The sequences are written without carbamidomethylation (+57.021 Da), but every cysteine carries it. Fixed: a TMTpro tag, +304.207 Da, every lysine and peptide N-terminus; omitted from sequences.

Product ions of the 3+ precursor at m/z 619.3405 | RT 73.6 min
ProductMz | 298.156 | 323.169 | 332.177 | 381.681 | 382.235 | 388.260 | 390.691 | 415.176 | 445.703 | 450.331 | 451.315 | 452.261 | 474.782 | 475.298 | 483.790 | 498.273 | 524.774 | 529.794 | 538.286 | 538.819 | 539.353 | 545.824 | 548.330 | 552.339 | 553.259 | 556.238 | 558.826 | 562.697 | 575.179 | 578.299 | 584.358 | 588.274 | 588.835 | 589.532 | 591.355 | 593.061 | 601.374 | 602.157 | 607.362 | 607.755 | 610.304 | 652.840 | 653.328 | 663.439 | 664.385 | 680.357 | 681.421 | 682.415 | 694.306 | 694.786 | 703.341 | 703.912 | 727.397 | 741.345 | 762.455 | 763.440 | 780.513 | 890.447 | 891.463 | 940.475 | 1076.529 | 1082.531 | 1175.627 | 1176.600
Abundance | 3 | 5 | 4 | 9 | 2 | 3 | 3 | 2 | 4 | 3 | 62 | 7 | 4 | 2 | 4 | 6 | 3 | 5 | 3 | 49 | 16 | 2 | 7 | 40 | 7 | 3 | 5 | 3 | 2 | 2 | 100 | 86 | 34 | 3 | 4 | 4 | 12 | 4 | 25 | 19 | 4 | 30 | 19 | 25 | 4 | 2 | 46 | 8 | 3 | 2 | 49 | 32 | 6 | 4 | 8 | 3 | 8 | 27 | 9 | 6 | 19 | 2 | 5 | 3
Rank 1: TGTYYWVETK
Certainty: very strong
PTMs: only the fixed ones
Molecular formula: C75[13C]14H132N14[15N]4O24
Monoisotopic mass: 1855.0013 Da
Precursor error: -0.9 ppm
Matched intensity: 23%
Cleavages seen: 5 of 9
From protein: Choice-of-anchor A family protein (KY5_0764, A0A291Q2F1)
Taxon: Streptomyces formicae
Residues the ladder does not order: T1-Y4, E8-T9
Fragment assignments: y4-NH3 2+ (382.235); y1 (451.315); y5-H2O 2+ (474.782); y5 2+ (483.790); y3-NH3 (664.385); y3 (681.421); y3 13C (682.415); b4 (727.397); y4-H2O (762.455); y4-NH3 (763.440); b5 (890.447); b5 13C (891.463); b6 (1076.529); b7 (1175.627)

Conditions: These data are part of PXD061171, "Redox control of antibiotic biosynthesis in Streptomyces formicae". Species: Streptomyces formicae. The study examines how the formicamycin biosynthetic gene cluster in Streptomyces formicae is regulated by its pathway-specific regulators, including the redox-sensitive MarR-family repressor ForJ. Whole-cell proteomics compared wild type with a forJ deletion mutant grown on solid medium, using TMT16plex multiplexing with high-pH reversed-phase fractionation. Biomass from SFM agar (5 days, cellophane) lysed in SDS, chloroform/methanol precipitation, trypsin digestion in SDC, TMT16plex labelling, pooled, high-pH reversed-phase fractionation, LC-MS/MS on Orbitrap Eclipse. Recorded for this sample: material: whole-cell biomass; medium: SFM agar; time: 5 days growth. Peptides were produced with trypsin as the protease. Note that the data were acquired on Orbitrap Eclipse with CID fragmentation.